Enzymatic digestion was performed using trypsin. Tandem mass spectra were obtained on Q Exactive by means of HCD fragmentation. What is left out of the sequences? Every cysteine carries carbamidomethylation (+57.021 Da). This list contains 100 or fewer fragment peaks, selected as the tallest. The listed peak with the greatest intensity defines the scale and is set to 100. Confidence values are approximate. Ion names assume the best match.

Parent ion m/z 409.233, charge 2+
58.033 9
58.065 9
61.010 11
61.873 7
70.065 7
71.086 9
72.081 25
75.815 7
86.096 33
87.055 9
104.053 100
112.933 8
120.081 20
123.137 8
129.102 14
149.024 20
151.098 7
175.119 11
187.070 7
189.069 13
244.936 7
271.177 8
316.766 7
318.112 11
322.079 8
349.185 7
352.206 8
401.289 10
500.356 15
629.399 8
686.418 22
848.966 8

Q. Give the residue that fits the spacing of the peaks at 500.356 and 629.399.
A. For a gap of 129.043, the match is glutamate (E), with residue mass 129.043.

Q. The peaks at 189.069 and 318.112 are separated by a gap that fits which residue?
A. The gap is 129.043, which matches glutamate (E), residue mass 129.043.

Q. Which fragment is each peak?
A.
72.081: imm. V
86.096: imm. L/I
104.053: imm. M
175.119: y1
187.070: internal GE
189.069: b2
271.177: y2-17
318.112: b3
401.289: y3
500.356: y4
629.399: y5
686.418: y6

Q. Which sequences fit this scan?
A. MGEVIIR (prob. 99%)

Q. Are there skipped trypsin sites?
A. No missed cleavages.

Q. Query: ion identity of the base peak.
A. At m/z 104.053 the ion is imm. M, which denotes the immonium ion of methionine.